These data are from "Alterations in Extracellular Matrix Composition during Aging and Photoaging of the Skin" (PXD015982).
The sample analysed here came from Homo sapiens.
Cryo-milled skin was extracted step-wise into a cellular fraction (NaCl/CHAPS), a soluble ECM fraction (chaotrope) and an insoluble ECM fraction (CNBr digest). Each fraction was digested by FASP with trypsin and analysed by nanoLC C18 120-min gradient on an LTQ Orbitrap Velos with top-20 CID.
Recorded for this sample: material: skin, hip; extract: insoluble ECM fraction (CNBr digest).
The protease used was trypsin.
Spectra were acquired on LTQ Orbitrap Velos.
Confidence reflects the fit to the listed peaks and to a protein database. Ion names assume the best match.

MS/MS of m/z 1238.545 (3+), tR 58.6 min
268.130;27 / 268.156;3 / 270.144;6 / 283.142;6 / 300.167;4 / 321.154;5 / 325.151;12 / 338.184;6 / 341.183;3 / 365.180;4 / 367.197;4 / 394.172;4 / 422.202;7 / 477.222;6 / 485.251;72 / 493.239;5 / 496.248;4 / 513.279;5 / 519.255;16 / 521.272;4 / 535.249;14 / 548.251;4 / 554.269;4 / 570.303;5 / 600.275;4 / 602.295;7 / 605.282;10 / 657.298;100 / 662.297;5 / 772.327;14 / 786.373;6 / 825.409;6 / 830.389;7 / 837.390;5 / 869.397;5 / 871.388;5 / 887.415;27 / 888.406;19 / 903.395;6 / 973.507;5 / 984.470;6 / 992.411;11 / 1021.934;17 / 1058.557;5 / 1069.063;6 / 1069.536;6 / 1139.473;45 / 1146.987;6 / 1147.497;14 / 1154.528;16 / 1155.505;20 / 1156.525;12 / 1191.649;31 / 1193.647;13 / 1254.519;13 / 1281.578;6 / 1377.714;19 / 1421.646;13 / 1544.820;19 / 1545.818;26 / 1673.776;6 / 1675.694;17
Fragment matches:
m/z 338.18: y2 +YR
m/z 485.25: y3 +F
m/z 600.28: y4 +D
m/z 657.30: y5 +G
m/z 772.33: y6 +D
m/z 992.41: y8 +GY
m/z 1139.47: y9 +F
m/z 1254.52: y10 +D
m/z 1675.69: y15
m/z 1146.99: y22^2
m/z 283.14: b3 +GPQ
m/z 477.22: b5 +GH
m/z 605.28: b6 +Q
m/z 662.30: b7 +G
m/z 830.39: b9 +PA
m/z 887.42: b10 +G
m/z 984.47: b11 +P
m/z 1154.53: b13 +P(ox)G
m/z 1421.65: b16 +PP(ox)G
m/z 321.15: y2-NH3
m/z 869.40: b10-H2O
m/z 268.13: int. GPP(ox)
m/z 325.15: int. GPP(ox)G
m/z 341.18: int. PGVS
m/z 365.18: int. PP(ox)GP
m/z 493.24: int. PAGPP(ox)G
m/z 519.26: int. P(ox)PGPPG
m/z 535.25: int. PP(ox)GPP(ox)G
m/z 1147.50: y22^2 13C
Best match: GPQGHQGPAGPP(ox)GPP(ox)GP(ox)PGPPGVSGGGYDFGYDGDFYR (speculative); GPQGHQGPAGPP(ox)GP(ox)PGPP(ox)GPPGVSGGGYDFGYDGDFYR (speculative); GPQGHQGPAGPP(ox)GP(ox)PGPPGPP(ox)GVSGGGYDFGYDGDFYR (speculative)
Neutral mass: 3712.613 Da